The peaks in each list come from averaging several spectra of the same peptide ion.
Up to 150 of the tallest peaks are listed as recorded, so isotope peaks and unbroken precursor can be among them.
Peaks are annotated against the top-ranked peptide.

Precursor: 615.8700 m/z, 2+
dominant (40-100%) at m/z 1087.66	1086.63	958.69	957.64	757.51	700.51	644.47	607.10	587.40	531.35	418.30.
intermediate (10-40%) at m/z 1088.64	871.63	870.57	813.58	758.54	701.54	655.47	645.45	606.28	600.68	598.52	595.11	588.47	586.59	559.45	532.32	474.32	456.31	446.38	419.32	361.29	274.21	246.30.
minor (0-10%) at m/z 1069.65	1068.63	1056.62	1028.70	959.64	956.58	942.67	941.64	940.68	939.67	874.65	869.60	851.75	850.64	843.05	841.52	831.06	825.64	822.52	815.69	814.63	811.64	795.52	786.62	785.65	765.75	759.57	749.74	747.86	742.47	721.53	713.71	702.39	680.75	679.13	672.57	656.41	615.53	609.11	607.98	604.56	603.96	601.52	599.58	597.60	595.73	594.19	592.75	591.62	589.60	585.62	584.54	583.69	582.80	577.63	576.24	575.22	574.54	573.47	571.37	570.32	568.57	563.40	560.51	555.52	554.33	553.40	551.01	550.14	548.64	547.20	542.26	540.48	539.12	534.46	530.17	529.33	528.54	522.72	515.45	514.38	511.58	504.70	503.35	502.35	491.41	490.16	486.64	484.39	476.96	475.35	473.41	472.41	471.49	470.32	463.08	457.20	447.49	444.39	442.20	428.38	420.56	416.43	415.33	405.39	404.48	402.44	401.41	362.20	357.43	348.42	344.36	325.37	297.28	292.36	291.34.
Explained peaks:
- 418.30: y3
- 531.35: y4
- 644.47: y5
- 757.51: y6
- 870.57: y7
- 957.64: y8
- 274.21: b1
- 474.32: b3
- 587.40: b4
- 700.51: b5
- 813.58: b6
- 1056.62: b8
- 939.67: y8-H2O
- 456.31: b3-H2O
- 795.52: b6-H2O
- 246.30: a1
- 446.38: a3
- 559.45: a4
- 361.29: y2 or b2
- 607.10: parent-H2O++
- 419.32: y3 13C
- 457.20: b3-H2O 13C
- 475.35: b3 13C
- 532.32: y4 13C
- 588.47: b4 13C
- 645.45: y5 13C
- 701.54: b5 13C
- 758.54: y6 13C
- 814.63: b6 13C
- 871.63: y7 13C
- 958.69: y8 13C
Possible identities:
1) [+144.1021]-ESILLLGWR (99%)
Molecular formula: C55[13C]3H95N14[15N]O14; Calculated monoisotopic mass: 1229.7254 Da; Matched intensity: 60%; Backbone bonds with an ion: 7 of 8; Order not fixed by the main ion series: G7-W8

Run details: Material from Arabidopsis thaliana was analysed. Fragmentation method: CID. Fragment tolerance: 0.5 m/z.